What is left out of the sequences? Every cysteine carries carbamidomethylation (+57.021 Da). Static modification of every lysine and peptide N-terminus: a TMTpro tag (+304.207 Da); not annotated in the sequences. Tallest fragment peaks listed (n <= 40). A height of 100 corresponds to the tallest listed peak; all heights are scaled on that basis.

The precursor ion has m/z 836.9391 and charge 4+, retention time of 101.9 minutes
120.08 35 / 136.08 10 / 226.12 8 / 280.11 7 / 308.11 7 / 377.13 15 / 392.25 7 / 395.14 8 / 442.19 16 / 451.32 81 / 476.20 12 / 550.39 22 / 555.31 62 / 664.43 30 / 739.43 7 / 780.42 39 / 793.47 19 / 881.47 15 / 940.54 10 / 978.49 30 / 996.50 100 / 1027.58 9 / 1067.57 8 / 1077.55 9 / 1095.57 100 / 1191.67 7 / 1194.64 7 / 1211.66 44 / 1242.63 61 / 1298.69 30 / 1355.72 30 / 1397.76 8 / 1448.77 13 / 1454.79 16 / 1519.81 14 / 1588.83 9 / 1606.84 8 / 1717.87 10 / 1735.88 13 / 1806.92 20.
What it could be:
- SYPQTDVFLVCFSVVSPSSFENVK [confident]
PTMs: only the fixed ones
Elemental formula: C141[13C]14H236N30[15N]4O45S
Monoisotopic mass: 3343.7296 Da
Share of listed intensity explained: 88%
Backbone bonds with an ion: 18 of 23
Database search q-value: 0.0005
From protein: Cell division control protein 42 homolog (Cdc42, Q8CFN2)
Protein positions: 71-94
Organism: Rattus norvegicus
Fragment assignments: [(451.32, "y1"), (550.39, "y2"), (664.43, "y3"), (793.47, "y4"), (940.54, "y5"), (1027.58, "y6"), (1211.66, "y8"), (1298.69, "y9"), (1397.76, "y10"), (392.25, "b1"), (555.31, "b2"), (780.42, "b4"), (881.47, "b5"), (996.50, "b6"), (1095.57, "b7"), (1242.63, "b8"), (1355.72, "b9"), (1454.79, "b10"), (1194.64, "y8-NH3"), (978.49, "b6-H2O"), (1077.55, "b7-H2O"), (1067.57, "a7"), (226.12, "internal PQ"), (280.11, "internal CF-CO"), (308.11, "internal CF"), (377.13, "internal CFS-H2O"), (395.14, "internal CFS"), (442.19, "internal PQTD"), (120.08, "F immonium"), (136.08, "Y immonium")]

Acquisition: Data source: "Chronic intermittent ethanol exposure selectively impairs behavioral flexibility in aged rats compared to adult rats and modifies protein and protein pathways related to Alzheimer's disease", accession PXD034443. The sample originates from Rattus norvegicus. Sample details: material: hippocampus; time: young adult (8 weeks old at start); tmt mix: ethanol gavage and water gavage rats; fraction: 11. The protease here was trypsin. Spectra were acquired on Q Exactive HF.